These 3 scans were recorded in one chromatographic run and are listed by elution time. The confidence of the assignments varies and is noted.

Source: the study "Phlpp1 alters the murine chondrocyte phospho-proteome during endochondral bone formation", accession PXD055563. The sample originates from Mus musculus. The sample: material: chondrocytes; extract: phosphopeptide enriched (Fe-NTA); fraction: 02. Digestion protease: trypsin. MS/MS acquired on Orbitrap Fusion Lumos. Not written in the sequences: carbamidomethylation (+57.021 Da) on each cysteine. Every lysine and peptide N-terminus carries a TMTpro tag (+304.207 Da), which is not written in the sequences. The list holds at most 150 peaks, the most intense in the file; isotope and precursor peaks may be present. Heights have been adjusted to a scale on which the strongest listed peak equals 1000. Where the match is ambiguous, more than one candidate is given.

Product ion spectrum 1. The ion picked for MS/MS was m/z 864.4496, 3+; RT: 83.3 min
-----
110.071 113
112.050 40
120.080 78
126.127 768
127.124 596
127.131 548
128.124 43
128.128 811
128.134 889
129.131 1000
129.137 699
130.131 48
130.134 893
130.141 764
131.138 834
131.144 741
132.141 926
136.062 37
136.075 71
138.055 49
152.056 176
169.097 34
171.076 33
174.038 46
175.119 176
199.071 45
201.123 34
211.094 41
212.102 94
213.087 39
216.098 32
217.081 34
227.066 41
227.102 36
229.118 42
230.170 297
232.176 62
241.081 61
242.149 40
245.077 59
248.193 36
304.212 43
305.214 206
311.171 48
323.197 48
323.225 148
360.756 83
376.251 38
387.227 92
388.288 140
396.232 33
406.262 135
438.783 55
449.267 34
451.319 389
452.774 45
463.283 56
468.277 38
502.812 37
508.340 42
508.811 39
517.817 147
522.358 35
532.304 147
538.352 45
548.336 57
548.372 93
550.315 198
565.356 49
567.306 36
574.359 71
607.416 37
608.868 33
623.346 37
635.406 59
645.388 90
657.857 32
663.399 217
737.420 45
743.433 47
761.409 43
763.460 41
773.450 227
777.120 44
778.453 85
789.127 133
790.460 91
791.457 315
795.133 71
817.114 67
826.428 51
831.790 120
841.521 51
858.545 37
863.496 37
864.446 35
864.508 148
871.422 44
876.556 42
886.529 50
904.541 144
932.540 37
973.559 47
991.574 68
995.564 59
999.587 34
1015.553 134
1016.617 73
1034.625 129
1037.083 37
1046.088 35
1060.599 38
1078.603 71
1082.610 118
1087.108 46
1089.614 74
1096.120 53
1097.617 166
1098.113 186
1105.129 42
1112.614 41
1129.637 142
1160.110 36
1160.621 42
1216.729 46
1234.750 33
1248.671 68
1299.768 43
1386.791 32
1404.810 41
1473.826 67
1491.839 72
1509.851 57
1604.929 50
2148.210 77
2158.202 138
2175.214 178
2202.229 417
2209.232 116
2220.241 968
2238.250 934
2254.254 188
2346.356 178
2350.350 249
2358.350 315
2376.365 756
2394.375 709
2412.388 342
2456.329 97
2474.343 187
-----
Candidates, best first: {"TGSLQLSSTS[Phospho]IGTS[Phospho]SLKR": "40%", "TGSLQLSSTS[Phospho]IGTSS[Phospho]LKR": "35%", "TGSLQLSST[Phospho]SIGTS[Phospho]SLKR": "10%", "TGSLQLSST[Phospho]SIGTSS[Phospho]LKR": "10%"}
Too few site-determining ions to place the modification firmly.
Fragment annotation (first sequence):
- 126.127: tag reporter
- 127.124: tag reporter
- 127.131: tag reporter
- 128.124: tag reporter
- 128.128: tag reporter
- 128.134: tag reporter
- 129.131: tag reporter
- 129.137: tag reporter
- 130.131: tag reporter
- 130.134: tag reporter
- 130.141: tag reporter
- 131.138: tag reporter
- 131.144: tag reporter
- 132.141: tag reporter
- 175.119: y1+
- 304.212: y2++
- 305.214: cleaved tag
- 360.756: y3++
- 406.262: b1+
- 438.783: y5-H3PO4++
- 463.283: b2+
- 517.817: y7-H3PO4++
- 532.304: b3-H2O+
- 550.315: b3+
- 574.359: y8-H3PO4++
- 607.416: y2+
- 623.346: y8++
- 635.406: a4+
- 645.388: b4-H2O+
- 657.857: y9-H3PO4++
- 663.399: b4+
- 763.460: a5+
- 773.450: b5-H2O+
- 791.457: b5+
- 831.790: prec-H3PO4+++
- 864.446: prec+++
- 876.556: y5-H3PO4+
- 886.529: b6-H2O+
- 904.541: b6+
- 973.559: b7-H2O+
- 991.574: b7+
- 1034.625: y7-H3PO4+
- 1060.599: b8-H2O+
- 1078.603: b8+
- 1248.671: b10-H3PO4+

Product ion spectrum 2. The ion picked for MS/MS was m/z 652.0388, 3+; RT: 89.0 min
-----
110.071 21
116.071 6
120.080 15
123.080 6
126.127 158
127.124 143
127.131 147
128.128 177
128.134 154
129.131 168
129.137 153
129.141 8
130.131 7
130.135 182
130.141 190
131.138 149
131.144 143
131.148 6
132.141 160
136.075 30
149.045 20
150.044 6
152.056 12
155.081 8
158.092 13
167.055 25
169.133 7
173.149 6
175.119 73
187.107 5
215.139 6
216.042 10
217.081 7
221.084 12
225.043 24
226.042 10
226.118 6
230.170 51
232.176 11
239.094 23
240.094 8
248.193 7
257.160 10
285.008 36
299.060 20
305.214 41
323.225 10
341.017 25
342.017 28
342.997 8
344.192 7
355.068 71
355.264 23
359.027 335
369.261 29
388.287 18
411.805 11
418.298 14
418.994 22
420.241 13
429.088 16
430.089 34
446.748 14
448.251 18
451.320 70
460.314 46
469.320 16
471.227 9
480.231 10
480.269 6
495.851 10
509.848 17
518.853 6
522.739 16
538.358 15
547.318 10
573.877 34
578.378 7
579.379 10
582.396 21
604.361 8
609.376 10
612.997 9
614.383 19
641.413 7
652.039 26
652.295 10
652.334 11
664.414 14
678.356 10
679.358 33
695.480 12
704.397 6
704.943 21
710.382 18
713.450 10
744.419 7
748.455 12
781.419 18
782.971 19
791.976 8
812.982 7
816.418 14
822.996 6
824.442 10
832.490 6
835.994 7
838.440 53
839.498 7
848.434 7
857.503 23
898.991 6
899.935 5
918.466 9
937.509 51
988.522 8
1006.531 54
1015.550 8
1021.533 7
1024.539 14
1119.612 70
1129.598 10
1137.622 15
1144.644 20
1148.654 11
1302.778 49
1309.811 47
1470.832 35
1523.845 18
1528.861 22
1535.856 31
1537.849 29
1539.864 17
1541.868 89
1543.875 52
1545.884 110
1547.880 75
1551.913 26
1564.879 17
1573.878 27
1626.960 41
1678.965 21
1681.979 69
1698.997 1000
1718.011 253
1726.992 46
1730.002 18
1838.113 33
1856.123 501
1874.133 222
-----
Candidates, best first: {"KLS[Phospho]VGAYVSSVR": "90%"}
Formula: C72[13C]14H147N18[15N]4O26P
Bonds covered: 8 of 11
Fragment annotation:
- 126.127: tag reporter
- 127.124: tag reporter
- 127.131: tag reporter
- 128.128: tag reporter
- 128.134: tag reporter
- 129.131: tag reporter
- 129.137: tag reporter
- 129.141: tag reporter
- 130.131: tag reporter
- 130.135: tag reporter
- 130.141: tag reporter
- 131.138: tag reporter
- 131.144: tag reporter
- 131.148: tag reporter
- 132.141: tag reporter
- 136.075: Y immonium
- 158.092: y1-NH3+
- 175.119: y1+
- 257.160: y2-NH3+
- 305.214: cleaved tag
- 344.192: y3-NH3+
- 369.261: b1++
- 448.251: y4+
- 460.314: b3-H3PO4++
- 509.848: b4-H3PO4++
- 538.358: b5-H3PO4++
- 547.318: y5+
- 573.877: b6-H3PO4++
- 652.039: prec+++
- 704.397: b7++
- 704.943: b8-H3PO4++
- 710.382: y6+
- 748.455: b9-H3PO4++
- 781.419: y7+
- 791.976: b10-H3PO4++
- 838.440: y8+
- 937.509: y9+
- 1006.531: y10-H3PO4+
- 1119.612: y11-H3PO4+
- 1309.811: b7-H3PO4+

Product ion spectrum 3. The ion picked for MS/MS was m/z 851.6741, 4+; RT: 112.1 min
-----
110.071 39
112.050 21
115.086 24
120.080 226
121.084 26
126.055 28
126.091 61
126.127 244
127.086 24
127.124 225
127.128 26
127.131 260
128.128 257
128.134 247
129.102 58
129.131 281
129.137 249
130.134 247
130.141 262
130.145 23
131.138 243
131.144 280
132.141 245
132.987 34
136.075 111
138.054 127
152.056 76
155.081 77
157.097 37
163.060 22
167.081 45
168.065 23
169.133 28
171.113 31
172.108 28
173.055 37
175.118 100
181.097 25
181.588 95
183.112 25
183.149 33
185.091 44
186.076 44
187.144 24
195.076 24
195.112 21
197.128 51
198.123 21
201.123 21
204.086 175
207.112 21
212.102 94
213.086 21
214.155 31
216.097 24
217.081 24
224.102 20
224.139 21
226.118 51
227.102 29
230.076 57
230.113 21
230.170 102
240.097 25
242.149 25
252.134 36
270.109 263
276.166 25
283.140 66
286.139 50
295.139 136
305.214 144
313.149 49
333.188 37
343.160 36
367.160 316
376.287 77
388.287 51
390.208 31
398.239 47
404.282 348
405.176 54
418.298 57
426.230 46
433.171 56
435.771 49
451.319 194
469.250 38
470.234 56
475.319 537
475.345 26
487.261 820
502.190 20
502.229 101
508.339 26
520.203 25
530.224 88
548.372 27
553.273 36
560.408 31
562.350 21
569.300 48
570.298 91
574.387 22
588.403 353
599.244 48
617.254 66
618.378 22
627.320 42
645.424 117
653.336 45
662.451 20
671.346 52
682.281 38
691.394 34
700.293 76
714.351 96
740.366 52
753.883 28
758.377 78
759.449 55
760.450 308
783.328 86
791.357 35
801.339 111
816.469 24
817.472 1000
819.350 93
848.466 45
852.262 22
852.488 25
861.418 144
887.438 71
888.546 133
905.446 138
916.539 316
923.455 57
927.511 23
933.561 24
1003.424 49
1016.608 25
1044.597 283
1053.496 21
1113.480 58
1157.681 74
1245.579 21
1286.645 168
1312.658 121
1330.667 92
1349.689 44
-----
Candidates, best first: {"VALGDGVQLPPGDYSTTPGGTLFSTT[Phospho]PGGTR": "95%"}
Formula: C140[13C]7H233N36[15N]2O52P
Bonds covered: 15 of 30
Fragment annotation:
- 120.080: F immonium
- 121.084: F immonium 13C
- 126.127: tag reporter
- 127.086: internal PG-CO
- 127.124: tag reporter
- 127.128: tag reporter
- 127.131: tag reporter
- 128.128: tag reporter
- 128.134: tag reporter
- 129.102: internal GV-CO
- 129.131: tag reporter
- 129.137: tag reporter
- 130.134: tag reporter
- 130.141: tag reporter
- 130.145: tag reporter
- 131.138: tag reporter
- 131.144: tag reporter
- 132.141: tag reporter
- 136.075: Y immonium
- 155.081: internal PG
- 157.097: internal GV
- 171.113: internal LG
- 173.055: internal GD
- 175.118: y1+
- 195.112: internal PP
- 212.102: internal PGG
- 214.155: internal QL-CO
- 216.097: internal GGT
- 230.076: internal GDG
- 242.149: internal QL
- 252.134: internal PPG
- 270.109: internal PGD
- 276.166: y2+
- 286.139: internal LGD
- 305.214: cleaved tag
- 313.149: internal TPGG
- 333.188: y3+
- 343.160: internal LGDG
- 367.160: internal PPGD
- 376.287: a1+
- 390.208: y4+
- 398.239: internal GVQL
- 404.282: b1+
- 433.171: internal PGDY
- 469.250: y5-H2O+
- 470.234: y5-NH3+
- 475.319: b2+
- 487.261: y5+
- 520.203: internal PGDYS
- 530.224: internal PPGDY
- 560.408: a3+
- 570.298: y6-H3PO4+
- 588.403: b3+
- 617.254: internal PPGDYS
- 645.424: b4+
- 671.346: y7-H3PO4+
- 758.377: y8-H3PO4+
- 760.450: b5+
- 817.472: b6+
- 888.546: a7+
- 905.446: y9-H3PO4+
- 916.539: b7+
- 1003.424: y9+
- 1016.608: a8+
- 1044.597: b8+
- 1157.681: b9+
- 1330.667: y14-H3PO4+